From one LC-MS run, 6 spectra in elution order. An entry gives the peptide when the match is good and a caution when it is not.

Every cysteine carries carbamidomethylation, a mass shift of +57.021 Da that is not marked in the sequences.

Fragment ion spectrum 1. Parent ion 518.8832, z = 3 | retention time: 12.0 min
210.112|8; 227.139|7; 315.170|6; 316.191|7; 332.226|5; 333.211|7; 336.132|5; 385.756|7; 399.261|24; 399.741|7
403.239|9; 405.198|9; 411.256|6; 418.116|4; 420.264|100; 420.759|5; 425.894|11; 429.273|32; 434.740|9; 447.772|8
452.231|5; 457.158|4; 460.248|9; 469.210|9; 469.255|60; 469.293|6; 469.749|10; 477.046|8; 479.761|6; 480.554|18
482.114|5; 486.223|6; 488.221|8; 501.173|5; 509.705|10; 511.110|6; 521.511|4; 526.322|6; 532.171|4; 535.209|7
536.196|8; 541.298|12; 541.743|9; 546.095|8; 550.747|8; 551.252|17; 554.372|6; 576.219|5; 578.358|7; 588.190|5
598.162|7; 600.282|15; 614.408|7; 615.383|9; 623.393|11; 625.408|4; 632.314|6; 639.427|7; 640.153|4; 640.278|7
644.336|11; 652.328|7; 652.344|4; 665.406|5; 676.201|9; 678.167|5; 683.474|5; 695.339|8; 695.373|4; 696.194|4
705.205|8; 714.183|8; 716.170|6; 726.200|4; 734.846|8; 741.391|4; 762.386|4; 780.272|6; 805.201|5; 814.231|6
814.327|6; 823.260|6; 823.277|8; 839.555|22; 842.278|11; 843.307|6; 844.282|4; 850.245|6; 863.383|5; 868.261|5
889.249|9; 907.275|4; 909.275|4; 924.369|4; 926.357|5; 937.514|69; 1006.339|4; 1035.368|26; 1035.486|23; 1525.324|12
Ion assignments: 486.22 b4; 535.21 y8^2+; 550.75 y9-H3PO4^2+; 576.22 b9-NH3^2+; 600.28 y10-H3PO4^2+; 644.34 y5
What it could be:
1. QEVES[Phospho]EEEKPDR - 90%
Source protein: Cysteine-rich protein 2-binding protein (KAT14, Q9H8E8)

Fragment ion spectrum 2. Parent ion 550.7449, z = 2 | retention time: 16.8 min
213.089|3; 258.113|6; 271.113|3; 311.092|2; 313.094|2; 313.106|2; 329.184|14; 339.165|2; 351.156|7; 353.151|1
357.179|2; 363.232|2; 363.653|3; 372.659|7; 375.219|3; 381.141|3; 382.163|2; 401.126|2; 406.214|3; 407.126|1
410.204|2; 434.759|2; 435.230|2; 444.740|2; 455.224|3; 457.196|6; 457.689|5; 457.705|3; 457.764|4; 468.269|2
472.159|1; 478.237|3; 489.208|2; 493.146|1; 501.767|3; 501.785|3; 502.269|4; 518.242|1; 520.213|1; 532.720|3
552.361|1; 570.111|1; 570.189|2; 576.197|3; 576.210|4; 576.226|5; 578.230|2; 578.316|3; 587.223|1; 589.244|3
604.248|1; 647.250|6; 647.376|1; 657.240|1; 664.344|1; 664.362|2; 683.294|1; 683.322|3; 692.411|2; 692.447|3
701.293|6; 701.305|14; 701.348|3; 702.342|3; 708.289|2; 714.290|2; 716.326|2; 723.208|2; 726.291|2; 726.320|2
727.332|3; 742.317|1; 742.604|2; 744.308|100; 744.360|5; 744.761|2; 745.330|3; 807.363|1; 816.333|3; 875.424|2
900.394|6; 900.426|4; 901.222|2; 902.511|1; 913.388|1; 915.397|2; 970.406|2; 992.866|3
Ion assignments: 258.11 b3; 329.18 a4; 339.17 b4-H2O; 357.18 b4; 363.65 y6-H2O^2+; 372.66 y6^2+; 401.13 y2-NH3; 472.16 y3-NH3; 576.21 y4; 647.25 y5; 726.29 y6-H2O; 744.31 y6; 900.39 y8
What it could be:
1. AEGVPASAY[Phospho]R - 98%
Source protein: Spermatogenesis-associated protein 2-like protein (SPATA2L, Q8IUW3)

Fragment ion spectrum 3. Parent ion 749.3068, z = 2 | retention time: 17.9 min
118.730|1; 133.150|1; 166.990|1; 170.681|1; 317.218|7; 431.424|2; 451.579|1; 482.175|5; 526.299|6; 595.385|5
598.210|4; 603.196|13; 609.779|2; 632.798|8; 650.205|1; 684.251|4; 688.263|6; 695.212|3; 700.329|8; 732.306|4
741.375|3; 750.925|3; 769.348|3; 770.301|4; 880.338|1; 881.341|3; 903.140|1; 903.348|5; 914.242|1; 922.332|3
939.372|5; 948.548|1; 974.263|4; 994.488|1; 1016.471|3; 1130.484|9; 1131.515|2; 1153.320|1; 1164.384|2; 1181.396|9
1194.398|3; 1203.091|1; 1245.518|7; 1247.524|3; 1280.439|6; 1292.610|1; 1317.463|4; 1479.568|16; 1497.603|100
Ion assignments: 317.22 y3; 700.33 p-H3PO4^2+; 1130.48 y9; 1164.38 b9-NH3; 1181.40 b9; 1245.52 y10; 1280.44 b10; 1497.60 p
What it could be:
1. DHDNDNNLY[Phospho]VAK - 90%
Source protein: Histone-lysine N-methyltransferase KMT5B (KMT5B, Q4FZB7)

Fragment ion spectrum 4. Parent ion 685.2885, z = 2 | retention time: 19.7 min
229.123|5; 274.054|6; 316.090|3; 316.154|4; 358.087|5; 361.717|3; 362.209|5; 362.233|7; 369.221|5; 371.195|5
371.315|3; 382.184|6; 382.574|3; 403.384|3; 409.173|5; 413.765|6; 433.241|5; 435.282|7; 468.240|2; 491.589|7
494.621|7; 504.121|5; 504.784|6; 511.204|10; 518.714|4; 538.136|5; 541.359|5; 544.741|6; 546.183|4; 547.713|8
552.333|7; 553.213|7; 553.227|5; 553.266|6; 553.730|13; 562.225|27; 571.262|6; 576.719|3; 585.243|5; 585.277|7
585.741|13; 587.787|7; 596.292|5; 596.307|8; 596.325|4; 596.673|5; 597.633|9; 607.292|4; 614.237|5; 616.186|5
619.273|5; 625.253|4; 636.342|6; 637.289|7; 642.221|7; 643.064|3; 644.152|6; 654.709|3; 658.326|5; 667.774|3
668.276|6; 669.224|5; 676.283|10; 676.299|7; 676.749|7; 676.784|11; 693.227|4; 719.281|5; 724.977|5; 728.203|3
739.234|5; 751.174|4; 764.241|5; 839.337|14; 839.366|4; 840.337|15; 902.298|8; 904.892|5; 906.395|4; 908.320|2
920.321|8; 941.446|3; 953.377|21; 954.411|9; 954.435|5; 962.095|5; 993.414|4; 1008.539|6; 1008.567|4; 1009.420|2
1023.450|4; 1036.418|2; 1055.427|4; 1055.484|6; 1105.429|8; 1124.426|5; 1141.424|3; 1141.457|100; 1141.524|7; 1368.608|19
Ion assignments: 229.12 b2; 316.15 b3; 362.21 y3; 433.24 y4; 518.71 y8-H2O^2+; 562.23 y9-H2O^2+; 619.27 y10-NH3^2+; 676.28 y5; 676.30 b6-H2O; 676.78 p-NH3^2+; 839.34 y6; 840.34 y6 iso1; 920.32 b7-NH3; 953.38 y7; 1036.42 y8-H2O; 1124.43 y9-NH3; 1141.46 y9
What it could be:
1. DISTNYY[Phospho]ASQK - 55%
2. DISTNY[Phospho]YASQK - 40%
These differ only in where the modification sits.
Source protein: Endoplasmin (HSP90B1, P14625)

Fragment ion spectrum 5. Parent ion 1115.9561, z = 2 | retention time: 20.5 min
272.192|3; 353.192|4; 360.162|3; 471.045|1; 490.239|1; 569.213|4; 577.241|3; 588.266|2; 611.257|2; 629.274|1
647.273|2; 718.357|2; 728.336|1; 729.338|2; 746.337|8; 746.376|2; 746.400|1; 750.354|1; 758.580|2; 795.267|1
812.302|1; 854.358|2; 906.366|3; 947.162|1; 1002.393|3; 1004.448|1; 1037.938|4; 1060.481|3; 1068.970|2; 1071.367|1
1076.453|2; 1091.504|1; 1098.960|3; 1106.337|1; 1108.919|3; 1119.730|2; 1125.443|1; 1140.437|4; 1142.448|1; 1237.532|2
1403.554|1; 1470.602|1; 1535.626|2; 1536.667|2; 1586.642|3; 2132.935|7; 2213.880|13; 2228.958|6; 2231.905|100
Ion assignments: 360.16 b3; 647.27 b6; 728.34 b7-H2O; 746.34 b7; 1004.45 b10; 1140.44 y10; 1403.55 b15-NH3
What it could be:
1. EVMESAVGNSSGSGQNEES[Phospho]PR - 85%
Source protein: F-box only protein 28 (FBXO28, Q9NVF7)

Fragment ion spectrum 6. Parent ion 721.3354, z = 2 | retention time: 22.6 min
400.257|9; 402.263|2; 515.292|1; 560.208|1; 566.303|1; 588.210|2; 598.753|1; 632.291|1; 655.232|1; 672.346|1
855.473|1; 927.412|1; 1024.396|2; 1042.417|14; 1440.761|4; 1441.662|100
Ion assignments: 400.26 y4; 515.29 y5; 588.21 b4; 598.75 b10^2+; 672.35 p-H3PO4^2+; 1024.40 b8-H2O; 1042.42 b8; 1441.66 p
What it could be:
1. KSY[Phospho]EPLEDPGVK - 85%
Source protein: Transaldolase (TALDO1, P37837)

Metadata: Taxonomy: Homo sapiens. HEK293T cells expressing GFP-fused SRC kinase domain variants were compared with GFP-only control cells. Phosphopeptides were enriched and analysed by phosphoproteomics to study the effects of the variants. Sample details: strain: HEK293T; material: cell lysate; extract: TiO2 phosphopeptide enrichment. Proteolysis: trypsin.